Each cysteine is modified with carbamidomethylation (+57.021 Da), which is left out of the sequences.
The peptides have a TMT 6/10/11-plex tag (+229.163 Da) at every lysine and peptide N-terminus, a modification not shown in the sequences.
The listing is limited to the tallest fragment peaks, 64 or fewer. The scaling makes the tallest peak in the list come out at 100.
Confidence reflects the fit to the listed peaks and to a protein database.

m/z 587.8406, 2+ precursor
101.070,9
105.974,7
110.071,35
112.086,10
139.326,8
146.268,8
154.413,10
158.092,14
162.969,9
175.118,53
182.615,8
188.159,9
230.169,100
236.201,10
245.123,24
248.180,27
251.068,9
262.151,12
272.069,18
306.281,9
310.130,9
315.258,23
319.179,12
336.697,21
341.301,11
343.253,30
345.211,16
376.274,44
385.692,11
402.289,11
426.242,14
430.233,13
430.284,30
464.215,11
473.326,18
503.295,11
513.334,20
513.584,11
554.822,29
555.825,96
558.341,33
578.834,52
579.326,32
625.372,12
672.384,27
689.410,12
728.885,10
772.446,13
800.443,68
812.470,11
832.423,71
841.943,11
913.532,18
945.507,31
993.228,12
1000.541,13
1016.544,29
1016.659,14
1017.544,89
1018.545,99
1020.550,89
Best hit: LSQNQISR
Match confidence: moderate
Alternatives: LSQNQLSR (very weak)
Neutral mass: 1173.667 Da
Assignments, assuming the first: y1 at 175.118; y2 at 262.151; y4 at 503.295; y7 at 832.423; b1 at 343.253; b2 at 430.284; b3 at 558.341; b4 at 672.384; b5 at 800.443; b6 at 913.532; y1-NH3 at 158.092; y2-NH3 at 245.123; a1 at 315.258; a2 at 402.289; a5 at 772.446; precursor-H2O++ at 578.834; precursor-NH3++ at 579.326; immonium Q at 101.070; immonium R-NH3 at 112.086; intact tag at 230.169

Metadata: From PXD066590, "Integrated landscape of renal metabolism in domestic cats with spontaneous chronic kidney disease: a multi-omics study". Material from Felis catus was analysed. Experimental condition: material: kidney medulla. Enzymatic digestion was performed using trypsin. Acquisition was done on Orbitrap Fusion Lumos.